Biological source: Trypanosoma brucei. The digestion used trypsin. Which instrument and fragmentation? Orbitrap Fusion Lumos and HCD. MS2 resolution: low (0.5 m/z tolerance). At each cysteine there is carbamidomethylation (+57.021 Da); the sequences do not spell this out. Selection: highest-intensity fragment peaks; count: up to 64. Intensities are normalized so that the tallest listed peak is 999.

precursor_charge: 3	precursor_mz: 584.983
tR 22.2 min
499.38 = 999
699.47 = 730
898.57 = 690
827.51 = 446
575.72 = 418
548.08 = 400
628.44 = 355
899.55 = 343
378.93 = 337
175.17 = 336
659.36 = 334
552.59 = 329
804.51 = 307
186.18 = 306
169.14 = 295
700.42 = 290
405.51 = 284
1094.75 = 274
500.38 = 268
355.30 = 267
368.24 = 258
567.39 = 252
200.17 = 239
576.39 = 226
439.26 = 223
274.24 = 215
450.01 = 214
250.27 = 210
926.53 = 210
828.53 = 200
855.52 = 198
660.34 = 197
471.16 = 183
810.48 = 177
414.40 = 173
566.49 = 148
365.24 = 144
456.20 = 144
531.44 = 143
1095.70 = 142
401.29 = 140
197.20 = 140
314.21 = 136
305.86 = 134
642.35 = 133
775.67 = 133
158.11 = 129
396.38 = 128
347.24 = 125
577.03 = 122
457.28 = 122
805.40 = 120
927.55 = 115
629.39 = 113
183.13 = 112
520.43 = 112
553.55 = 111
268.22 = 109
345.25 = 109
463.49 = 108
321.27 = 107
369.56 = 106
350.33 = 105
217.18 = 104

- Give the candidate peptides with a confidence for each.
  #1 GKQSEEPVAQAEPVKR, 99%

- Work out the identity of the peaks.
  - 169.14: b2-NH3
- 175.17: y1
- 186.18: b2
- 250.27: y4^2+
- 314.21: b3
- 350.33: y6^2+
- 378.93: b7^2+
- 401.29: b4
- 414.40: y7^2+
- 450.01: y8^2+
- 499.38: y4
- 500.38: y4 isotope
- 548.08: y10^2+
- 628.44: y5
- 629.39: y5 isotope
- 642.35: b6-NH3
- 659.36: b6
- 699.47: y6
- 700.42: y6 isotope
- 810.48: y7-NH3
- 827.51: y7
- 828.53: y7 isotope
- 855.52: b8
- 898.57: y8
- 899.55: y8 isotope
- 926.53: b9
- 927.55: b9 isotope
- 1094.75: y10
- 1095.70: y10 isotope

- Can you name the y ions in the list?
  y1, y4, y5, y6, y7, y8 and y10.

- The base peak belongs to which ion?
  You are looking at y4 at m/z 499.38, which corresponds to the last 4 residues (PVKR), charge 1+.

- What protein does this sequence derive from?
  Archaic translocase outer mitochondrial membrane 40 (Tb09.211.1240, Q38E31), residues 8 to 23.

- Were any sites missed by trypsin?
  2 missed, following K2 and K15.